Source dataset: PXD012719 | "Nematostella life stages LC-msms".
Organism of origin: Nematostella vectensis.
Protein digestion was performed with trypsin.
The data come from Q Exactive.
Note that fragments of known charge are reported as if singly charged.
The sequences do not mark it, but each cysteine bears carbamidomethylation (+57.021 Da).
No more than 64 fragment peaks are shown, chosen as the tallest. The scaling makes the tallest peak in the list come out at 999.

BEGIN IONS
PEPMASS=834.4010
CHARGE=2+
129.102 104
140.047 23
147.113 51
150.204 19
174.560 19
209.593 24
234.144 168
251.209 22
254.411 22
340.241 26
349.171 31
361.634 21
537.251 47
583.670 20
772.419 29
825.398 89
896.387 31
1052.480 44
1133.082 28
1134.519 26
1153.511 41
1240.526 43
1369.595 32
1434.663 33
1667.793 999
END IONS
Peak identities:
m/z 147.113: y1 +K
m/z 234.144: y2 +S
m/z 349.171: y3 +D
m/z 537.251: y5 +ST
m/z 896.387: y8 +ETE
m/z 1052.480: y10 +GV
m/z 1153.511: y11 +T
m/z 1369.595: y13 +ES
m/z 772.419: b8
m/z 1434.663: b14
m/z 129.102: y1-H2O
m/z 825.398: precursor-H2O(2+)
m/z 1667.793: precursor
Match: KGIESTGVETESTDSK
Probability correct: 99%
PTMs: none
Chemical formula: C67H114N18O31
Calculated mass: 1666.7897 Da
Mass error: -1.4 ppm
Matched intensity: 85%
Backbone bonds with an ion: 8 of 15
Protein match: Uncharacterized protein (NEMVEDRAFT_v1g242829, A7S4P3)
Organism: Nematostella vectensis
Neutral mass: 1666.787 Da
Residues whose order the peaks leave open: K1-I3, E4-S5, G7-V8, E9-E11, S12-T13